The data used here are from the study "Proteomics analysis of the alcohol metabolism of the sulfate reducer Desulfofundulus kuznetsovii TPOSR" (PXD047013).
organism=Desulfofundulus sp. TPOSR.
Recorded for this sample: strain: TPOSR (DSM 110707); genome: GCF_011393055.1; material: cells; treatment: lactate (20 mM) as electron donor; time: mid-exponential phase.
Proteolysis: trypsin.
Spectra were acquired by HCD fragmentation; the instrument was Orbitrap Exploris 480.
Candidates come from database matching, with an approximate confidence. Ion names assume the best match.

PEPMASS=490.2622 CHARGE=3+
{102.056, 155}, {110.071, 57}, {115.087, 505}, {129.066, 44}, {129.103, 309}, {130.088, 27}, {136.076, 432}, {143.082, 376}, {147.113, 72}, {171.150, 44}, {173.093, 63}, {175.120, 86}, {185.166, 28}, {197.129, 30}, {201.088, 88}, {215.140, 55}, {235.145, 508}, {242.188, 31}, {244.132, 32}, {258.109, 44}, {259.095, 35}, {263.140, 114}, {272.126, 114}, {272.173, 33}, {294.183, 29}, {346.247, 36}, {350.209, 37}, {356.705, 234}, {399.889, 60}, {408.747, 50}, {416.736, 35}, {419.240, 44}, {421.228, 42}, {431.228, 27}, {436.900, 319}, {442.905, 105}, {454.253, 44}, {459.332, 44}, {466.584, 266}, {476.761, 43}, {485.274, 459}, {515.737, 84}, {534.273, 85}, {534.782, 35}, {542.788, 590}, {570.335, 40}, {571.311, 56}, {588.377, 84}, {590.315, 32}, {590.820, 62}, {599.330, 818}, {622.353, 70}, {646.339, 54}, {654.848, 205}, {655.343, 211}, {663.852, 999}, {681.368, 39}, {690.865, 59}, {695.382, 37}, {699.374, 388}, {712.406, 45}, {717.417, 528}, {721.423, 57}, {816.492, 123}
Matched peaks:
m/z 102.056: imm. E
m/z 110.071: imm. H
m/z 115.087: a2
m/z 143.082: b2
m/z 173.093: int AE-CO
m/z 175.120: y1
m/z 201.088: int AE
m/z 244.132: a3
m/z 272.126: b3
m/z 272.173: y2
m/z 356.705: y5^2+
m/z 419.240: y3
m/z 442.905: y10^3+
m/z 466.584: y11^3+
m/z 476.761: y7-NH3^2+
m/z 485.274: y7^2+
m/z 534.273: y8-NH3^2+
m/z 542.788: y8^2+
m/z 590.315: b10-H2O^2+
m/z 590.820: y9-NH3^2+
m/z 599.330: y9^2+
m/z 654.848: y10-H2O^2+
m/z 655.343: y10-NH3^2+
m/z 663.852: y10^2+
m/z 690.865: y11-NH3^2+
m/z 695.382: y5-NH3
m/z 699.374: y11^2+
m/z 712.406: y5
Assignment: AAEIDRTHRFPR - good, 90%
Calculated mass: 1467.7695 Da
Precursor mass error: -3.2 ppm
Share of listed intensity explained: 63%
Cleavages seen: 9 of 11
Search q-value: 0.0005
Protein match: Acyl-CoA dehydrogenase (GFC01_06195, A0A6N7IPM1)
Protein positions: 28-39
Measured neutral mass: 1467.765 Da
Order not fixed by the main ion series: R6-T7, H8-R9